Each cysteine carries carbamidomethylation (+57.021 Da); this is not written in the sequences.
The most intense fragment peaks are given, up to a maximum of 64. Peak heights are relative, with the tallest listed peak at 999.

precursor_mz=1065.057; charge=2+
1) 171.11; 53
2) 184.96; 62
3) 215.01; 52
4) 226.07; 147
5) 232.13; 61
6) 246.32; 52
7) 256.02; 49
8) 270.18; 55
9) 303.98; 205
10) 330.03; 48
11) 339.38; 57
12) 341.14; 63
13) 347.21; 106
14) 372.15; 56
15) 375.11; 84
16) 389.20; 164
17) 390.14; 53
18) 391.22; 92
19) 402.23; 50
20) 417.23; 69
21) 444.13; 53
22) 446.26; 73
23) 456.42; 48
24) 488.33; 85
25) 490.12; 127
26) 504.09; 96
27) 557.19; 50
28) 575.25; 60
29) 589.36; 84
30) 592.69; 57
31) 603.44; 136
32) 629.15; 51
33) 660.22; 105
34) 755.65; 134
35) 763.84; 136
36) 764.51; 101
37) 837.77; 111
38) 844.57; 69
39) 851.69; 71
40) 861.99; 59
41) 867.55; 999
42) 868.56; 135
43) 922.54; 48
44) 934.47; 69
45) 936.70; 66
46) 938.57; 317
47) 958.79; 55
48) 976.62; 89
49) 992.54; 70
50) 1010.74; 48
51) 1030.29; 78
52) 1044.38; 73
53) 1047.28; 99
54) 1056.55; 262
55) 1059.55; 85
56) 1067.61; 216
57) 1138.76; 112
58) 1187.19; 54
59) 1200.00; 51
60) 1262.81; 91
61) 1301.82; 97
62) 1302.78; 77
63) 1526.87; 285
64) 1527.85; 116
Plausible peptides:
  FGVIADPQYAEAPPNLTLGR - 0.99
Share of listed intensity explained: 50%
Cleavages seen: 11 of 19
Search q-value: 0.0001
Observed mass: 2128.099 Da
Residues the ladder does not order: F1-V3, P7-Q8, P13-L16, T17-L18, G19-R20
Identified fragments:
1) 171.11; 53 ?
2) 184.96; 62 ?
3) 215.01; 52 ?
4) 226.07; 147 ?
5) 232.13; 61 y2
6) 246.32; 52 ?
7) 256.02; 49 ?
8) 270.18; 55 ?
9) 303.98; 205 b3
10) 330.03; 48 ?
11) 339.38; 57 ?
12) 341.14; 63 ?
13) 347.21; 106 ?
14) 372.15; 56 ?
15) 375.11; 84 ?
16) 389.20; 164 a4
17) 390.14; 53 ?
18) 391.22; 92 ?
19) 402.23; 50 ?
20) 417.23; 69 b4
21) 444.13; 53 ?
22) 446.26; 73 y4
23) 456.42; 48 ?
24) 488.33; 85 b5
25) 490.12; 127 ?
26) 504.09; 96 ?
27) 557.19; 50 ?
28) 575.25; 60 a6
29) 589.36; 84 ?
30) 592.69; 57 ?
31) 603.44; 136 b6
32) 629.15; 51 ?
33) 660.22; 105 ?
34) 755.65; 134 ?
35) 763.84; 136 y14++
36) 764.51; 101 ?
37) 837.77; 111 ?
38) 844.57; 69 ?
39) 851.69; 71 ?
40) 861.99; 59 ?
41) 867.55; 999 y8
42) 868.56; 135 y8 isotope
43) 922.54; 48 ?
44) 934.47; 69 ?
45) 936.70; 66 ?
46) 938.57; 317 y9
47) 958.79; 55 ?
48) 976.62; 89 ?
49) 992.54; 70 ?
50) 1010.74; 48 ?
51) 1030.29; 78 ?
52) 1044.38; 73 ?
53) 1047.28; 99 ?
54) 1056.55; 262 ?
55) 1059.55; 85 ?
56) 1067.61; 216 y10
57) 1138.76; 112 y11
58) 1187.19; 54 ?
59) 1200.00; 51 ?
60) 1262.81; 91 b12
61) 1301.82; 97 y12
62) 1302.78; 77 y12 isotope
63) 1526.87; 285 y14
64) 1527.85; 116 y14 isotope

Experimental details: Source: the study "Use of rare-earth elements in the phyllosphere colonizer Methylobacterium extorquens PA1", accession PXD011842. Organism of origin: Methylorubrum extorquens PA1. Sample details: strain: PA1; material: bacterial cells; setting: in planta (Arabidopsis thaliana phyllosphere). The proteins were cleaved with trypsin. Precursors were fragmented using HCD; instrument: Orbitrap Fusion. The fragment scans are low resolution (about ±0.5 m/z).